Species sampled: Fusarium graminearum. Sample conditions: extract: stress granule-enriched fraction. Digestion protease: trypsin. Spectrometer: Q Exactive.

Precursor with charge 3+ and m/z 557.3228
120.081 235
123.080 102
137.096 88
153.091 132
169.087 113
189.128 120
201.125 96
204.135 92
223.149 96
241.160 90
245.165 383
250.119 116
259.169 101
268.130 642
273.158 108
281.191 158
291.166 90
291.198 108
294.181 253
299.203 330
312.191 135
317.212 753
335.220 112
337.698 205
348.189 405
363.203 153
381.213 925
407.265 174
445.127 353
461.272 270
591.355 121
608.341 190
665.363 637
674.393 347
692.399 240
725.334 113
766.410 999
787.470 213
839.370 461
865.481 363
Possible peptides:
1) [Acetyl]-PQIPITIVTGFLGSGK (very high)
Modified residues: acetylation on the N-terminus; Formula: C78H128N18O22; Theoretical neutral mass: 1668.9451 Da; Precursor mass error: +0.9 ppm; Bond coverage: 12 of 15; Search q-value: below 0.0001; Taxon: Gibberella zeae; Observed mass: 1668.947 Da
Fragment matches: F immonium (120.081); internal VT (201.125); y2 (204.135); b2-H2O (250.119); b2 (268.130); y3-H2O (273.158); y3 (291.166); internal PIT-H2O (294.181); internal PIT (312.191); y4 (348.189); b3-H2O (363.203); b3 (381.213); y5 (461.272); b5 (591.355); y6 (608.341); y7 (665.363); b6-H2O (674.393); b6 (692.399); y8 (766.410); b7-H2O (787.470); y9 (865.481)